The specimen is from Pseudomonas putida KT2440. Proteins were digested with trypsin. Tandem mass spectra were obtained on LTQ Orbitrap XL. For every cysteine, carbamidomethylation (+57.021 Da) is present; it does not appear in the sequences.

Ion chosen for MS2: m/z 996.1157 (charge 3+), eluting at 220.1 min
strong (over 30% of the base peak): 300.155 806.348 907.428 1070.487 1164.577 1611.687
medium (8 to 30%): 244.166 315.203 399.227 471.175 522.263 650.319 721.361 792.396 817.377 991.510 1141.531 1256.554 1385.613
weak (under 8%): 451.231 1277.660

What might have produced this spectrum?
VAEVMATDPVSFQPEEDAYDAAQAFER
Probability: 0.99

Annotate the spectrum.
451.231 is y3; 522.263 is y4; 650.319 is y5; 721.361 is y6; 792.396 is y7; 907.428 is y8; 1070.487 is y9; 1141.531 is y10; 1256.554 is y11; 1385.613 is y12; 1611.687 is y14; 806.348 is y14 2+; 300.155 is b3; 399.227 is b4; 817.377 is b8; 471.175 is internal-PEED